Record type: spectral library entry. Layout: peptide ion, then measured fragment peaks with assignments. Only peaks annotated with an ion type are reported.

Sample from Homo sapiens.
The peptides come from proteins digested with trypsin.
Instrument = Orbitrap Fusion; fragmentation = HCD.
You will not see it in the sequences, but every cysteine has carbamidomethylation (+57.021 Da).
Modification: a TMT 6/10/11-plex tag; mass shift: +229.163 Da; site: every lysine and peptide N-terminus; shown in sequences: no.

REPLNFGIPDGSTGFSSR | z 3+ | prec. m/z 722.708
120.0804 46 [immonium F]; 158.0917 8 [y1-NH3+];
175.1185 21 [y1+]; 185.0913 12 [int PD-CO];
205.0965 4 [int FG]; 213.0858 18 [int PD];
230.1696 25 [tag ion]; 245.1246 5 [y2-NH3+];
258.1588 9 [b2++]; 262.1199 3 [int NF];
262.1506 4 [y2+]; 270.1080 9 [int PDG];
306.6858 4 [b3++]; 325.1866 3 [int PLN];
332.1554 5 [y3-NH3+]; 349.1800 5 [y3+];
357.1392 4 [int PDGS]; 363.2273 6 [b4++];
386.2700 10 [b1+]; 411.7359 7 [b5-NH3++];
420.2493 36 [b5++]; 487.3151 4 [a2+];
493.7838 26 [b6++]; 496.2510 5 [y4+];
498.2851 15 [b2-NH3+]; 505.7285 10 [y10++];
513.7812 3 [b7-NH3++]; 515.3126 9 [b2+];
522.2939 100 [b7++]; 553.2700 11 [y5+];
578.8380 12 [b8++]; 642.3637 8 [int PLNFGI];
654.3203 12 [y6+]; 684.8756 4 [b10++];
697.4515 3 [a4+]; 708.4227 10 [b4-NH3+];
725.4492 4 [b4+]; 741.3486 8 [y7+];
780.3664 7 [y8-H2O+]; 798.3713 79 [y8+];
822.4647 14 [b5-NH3+]; 839.4927 19 [b5+];
913.3961 42 [y9+]; 958.5632 7 [a6+];
969.5315 4 [b6-NH3+]; 986.5608 4 [b6+];
992.4442 9 [y10-H2O+]; 993.4340 7 [y10-NH3+];
1010.4502 97 [y10+]; 1015.5845 14 [a7+];
1026.5568 12 [b7-NH3+]; 1043.5798 55 [b7+];
1123.5367 4 [y11+]; 1180.5474 7 [y12+]
Probability correct: 0.99

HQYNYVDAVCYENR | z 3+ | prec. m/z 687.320
133.0425 25 [immonium C(cam)]; 136.0752 100 [immonium Y];
158.0923 8 [y1-NH3+]; 159.0764 3 [int DA-CO];
175.1182 28 [y1+]; 187.0706 5 [int DA];
215.1028 3 [int VD]; 230.1694 29 [tag ion];
248.1469 28 [b2++]; 250.1183 9 [int YN-CO];
260.1055 3 [int VC]; 272.1350 9 [y2-NH3+];
278.1132 7 [int YN]; 286.1391 7 [int VDA];
289.1609 19 [y2+]; 293.1121 3 [int YE];
296.1054 12 [int CY-CO]; 324.1003 6 [int CY];
329.6775 19 [b3++]; 339.2339 6 [a1+];
367.2276 38 [b1+]; 378.1873 11 [b4-NH3++];
386.6991 67 [b4++]; 418.2040 7 [y3+];
453.1429 6 [int CYE]; 467.2941 4 [a2+];
468.2288 16 [b5++]; 495.2873 44 [b2+];
566.7664 5 [b7-NH3++]; 575.2792 7 [b7++];
581.2628 12 [y4+]; 630.3547 5 [a3+];
658.3471 18 [b3+]; 724.2687 6 [y5-NH3+];
741.2957 39 [y5+]; 772.3914 48 [b4+];
840.3646 17 [y6+]; 907.4598 10 [a5+];
911.4017 26 [y7+]; 935.4525 12 [b5+];
1009.4077 3 [y8-NH3+]; 1026.4277 42 [y8+];
1125.4958 12 [y9+]; 1288.5558 3 [y10+]
Probability correct: 0.99

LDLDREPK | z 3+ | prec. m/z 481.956
230.1695 100 [tag ion]; 237.1684 12 [y2++];
315.2587 6 [a1+]; 343.2538 10 [b1+];
376.2758 38 [y1+]; 379.7388 31 [y4++];
421.7491 17 [b5++]; 458.2773 34 [b2+];
473.3313 44 [y2+]; 486.2732 5 [b6++];
493.7915 22 [y6++]; 551.3066 4 [y7++];
571.3597 8 [b3+]; 686.3910 22 [b4+];
825.4650 4 [b5-NH3+]
Probability correct: 0.99